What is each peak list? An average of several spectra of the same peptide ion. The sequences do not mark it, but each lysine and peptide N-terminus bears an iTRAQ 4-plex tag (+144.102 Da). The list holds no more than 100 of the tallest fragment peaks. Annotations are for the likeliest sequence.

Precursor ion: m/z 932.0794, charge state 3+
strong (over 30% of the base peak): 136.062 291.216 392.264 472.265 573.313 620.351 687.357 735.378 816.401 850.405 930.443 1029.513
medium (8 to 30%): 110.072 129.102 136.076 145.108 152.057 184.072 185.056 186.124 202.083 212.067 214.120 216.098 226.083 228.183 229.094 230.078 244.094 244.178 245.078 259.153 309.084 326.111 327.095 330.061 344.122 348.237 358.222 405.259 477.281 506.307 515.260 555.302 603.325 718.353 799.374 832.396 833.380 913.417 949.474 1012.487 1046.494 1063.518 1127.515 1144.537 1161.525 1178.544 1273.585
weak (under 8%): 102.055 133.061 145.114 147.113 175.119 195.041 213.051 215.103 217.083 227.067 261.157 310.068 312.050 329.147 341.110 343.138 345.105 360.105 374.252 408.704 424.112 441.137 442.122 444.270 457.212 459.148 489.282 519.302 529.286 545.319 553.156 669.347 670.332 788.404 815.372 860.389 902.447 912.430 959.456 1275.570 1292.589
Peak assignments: y1 +K 291.22; y2 +T 392.26; y3 +N 506.31; y4 +N 620.35; y5 +D 735.38; y6 +D 850.41; y7 +V 949.47; y8 +N 1063.52; y9 +D 1178.54; y10 +N 1292.59; b1 +V 244.18; b2 +N 358.22; b3 +N 472.27; b4 +T 573.31; b5 +N 687.36; b6 +E 816.40; b7 +N 930.44; b8 +V 1029.51; b9 +D 1144.54; b10 +E 1273.59; y2-H2O 374.25; y3-NH3 489.28; y4-NH3 603.33; y5-NH3 718.35; y6-H2O 832.40; y6-NH3 833.38; y8-NH3 1046.49; y9-NH3 1161.53; y10-NH3 1275.57; b4-H2O 555.30; b5-H2O 669.35; b5-NH3 670.33; b6-NH3 799.37; b7-H2O 912.43; b7-NH3 913.42; b8-NH3 1012.49; b9-NH3 1127.52; a3 444.27; a4 545.32; a6 788.40; a7 902.45; int(NV-CO) 186.12; int(DN-CO) 202.08; int(NV) 214.12; int(VD) 215.10; int(NT) 216.10; int(DE-CO) 217.08; int(NE-H2O) 226.08; int(DE-H2O) 227.07; int(NN) 229.09; int(DN) 230.08; int(NE) 244.09; int(DE) 245.08; int(NVD) 329.15; int(DNN) 344.12; int(DDN) 345.11; int(DED) 360.11; int(NENV) 457.21; int(DNND) 459.15; immonium E 102.06; tag ion 145.11
Shortlist:
1. VNNTNENVDEDNNDNVDDNNTK, 0.99
Modified residues: only the fixed ones; Molecular formula: C103[13C]6H172N34[15N]2O50

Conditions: Sampled organism(s): Plasmodium falciparum. The fragmentation method was HCD.